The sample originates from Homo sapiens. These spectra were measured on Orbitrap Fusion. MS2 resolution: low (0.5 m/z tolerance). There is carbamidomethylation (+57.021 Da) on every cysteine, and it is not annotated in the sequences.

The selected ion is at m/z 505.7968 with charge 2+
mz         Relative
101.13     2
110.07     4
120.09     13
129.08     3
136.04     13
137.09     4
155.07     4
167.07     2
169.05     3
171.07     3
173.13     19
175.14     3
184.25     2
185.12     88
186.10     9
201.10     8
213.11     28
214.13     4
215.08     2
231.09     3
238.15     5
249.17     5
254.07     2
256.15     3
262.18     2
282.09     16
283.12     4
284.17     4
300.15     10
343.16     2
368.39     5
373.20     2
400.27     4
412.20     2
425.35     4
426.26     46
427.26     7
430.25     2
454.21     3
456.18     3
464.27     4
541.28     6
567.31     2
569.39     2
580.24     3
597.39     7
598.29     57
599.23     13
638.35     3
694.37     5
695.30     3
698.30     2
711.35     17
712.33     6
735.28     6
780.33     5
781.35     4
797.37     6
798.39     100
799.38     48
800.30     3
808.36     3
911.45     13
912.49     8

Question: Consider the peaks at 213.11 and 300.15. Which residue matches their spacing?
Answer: Taking the difference yields 87.04, in agreement with serine (S), residue mass 87.03.

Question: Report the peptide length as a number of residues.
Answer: Its length is 10 residues.

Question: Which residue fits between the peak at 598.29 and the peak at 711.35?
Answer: Observed difference: 113.06. Matching residue: leucine or isoleucine (L/I). Residue mass: 113.08.

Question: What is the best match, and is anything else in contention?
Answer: VLSIGDGIAR[Label:13C(6)15N(4)] (almost certain, 99%)

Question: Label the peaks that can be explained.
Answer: 167.07 y1-H2O, 185.12 y1 or a2, 213.11 b2, 238.15 y2-H2O, 256.15 y2, 282.09 b3-H2O, 300.15 b3, 426.26 y4, 427.26 y4 iso1, 456.18 y9++, 541.28 y5, 567.31 b6-H2O, 580.24 y6-H2O, 598.29 y6, 599.23 y6 iso1, 694.37 y7-NH3, 695.30 y7-NH3 iso1, 711.35 y7, 712.33 y7 iso1, 780.33 y8-H2O, 798.39 y8, 799.38 y8 iso1, 808.36 b9-H2O, 911.45 y9, 912.49 y9 iso1

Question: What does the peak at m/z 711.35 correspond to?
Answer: The ion observed at m/z 711.35 is y7. It represents the last 7 residues (IGDGIAR), charge 1+.

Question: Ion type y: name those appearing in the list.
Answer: y2, y4, y5, y6, y7, y8 and y9.

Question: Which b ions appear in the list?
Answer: b2 and b3.

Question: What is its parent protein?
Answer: ATP synthase F(1) complex subunit alpha, mitochondrial (ATP5F1A, P25705), residues 74 to 83.